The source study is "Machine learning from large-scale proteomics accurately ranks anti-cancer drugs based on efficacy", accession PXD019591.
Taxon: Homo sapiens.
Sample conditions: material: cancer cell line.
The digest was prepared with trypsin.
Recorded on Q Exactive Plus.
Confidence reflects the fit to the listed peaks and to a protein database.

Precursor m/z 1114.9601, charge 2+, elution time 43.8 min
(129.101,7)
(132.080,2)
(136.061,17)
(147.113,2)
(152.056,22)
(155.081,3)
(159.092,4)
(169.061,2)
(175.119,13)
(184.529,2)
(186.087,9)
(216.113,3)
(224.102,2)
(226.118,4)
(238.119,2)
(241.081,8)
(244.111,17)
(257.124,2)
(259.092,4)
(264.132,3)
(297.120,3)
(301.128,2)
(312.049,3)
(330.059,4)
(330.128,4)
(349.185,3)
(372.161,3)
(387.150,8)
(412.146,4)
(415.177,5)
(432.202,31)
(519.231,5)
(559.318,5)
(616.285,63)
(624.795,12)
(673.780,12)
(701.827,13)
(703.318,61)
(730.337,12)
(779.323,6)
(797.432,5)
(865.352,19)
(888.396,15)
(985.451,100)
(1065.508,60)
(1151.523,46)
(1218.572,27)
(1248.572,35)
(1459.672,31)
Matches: {"GWGQQDGPGPPS(ph)PGQSPSPC(cam)R": "99%"}
Formula: C90H134N29O34PS
Precursor mass error: -2.2 ppm
Protein match: Capping protein, Arp2/3 and myosin-I linker protein 2 (CARMIL2, Q6F5E8)
Species: Homo sapiens
Observed mass: 2227.906 Da
Peak identities:
(129.101,7) [none]
(132.080,2) [none]
(136.061,17) [none]
(147.113,2) [none]
(152.056,22) [none]
(155.081,3) [internal GP]
(159.092,4) [immonium W]
(169.061,2) [none]
(175.119,13) [y1]
(184.529,2) [none]
(186.087,9) [internal GQ]
(216.113,3) [a2]
(224.102,2) [none]
(226.118,4) [none]
(238.119,2) [none]
(241.081,8) [none]
(244.111,17) [b2]
(257.124,2) [internal QQ]
(259.092,4) [none]
(264.132,3) [none]
(297.120,3) [none]
(301.128,2) [b3]
(312.049,3) [none]
(330.059,4) [none]
(330.128,4) [none]
(349.185,3) [internal PGPP]
(372.161,3) [none]
(387.150,8) [none]
(412.146,4) [none]
(415.177,5) [y3-NH3]
(432.202,31) [y3]
(519.231,5) [y4]
(559.318,5) [none]
(616.285,63) [y5]
(624.795,12) [y12-H3PO4²⁺]
(673.780,12) [y12²⁺]
(701.827,13) [y14-H3PO4²⁺]
(703.318,61) [y6]
(730.337,12) [y15-H3PO4²⁺]
(779.323,6) [y15²⁺]
(797.432,5) [none]
(865.352,19) [b9-H2O]
(888.396,15) [y8]
(985.451,100) [y9]
(1065.508,60) [none]
(1151.523,46) [y11-H3PO4]
(1218.572,27) [none]
(1248.572,35) [y12-H3PO4]
(1459.672,31) [y15-H3PO4]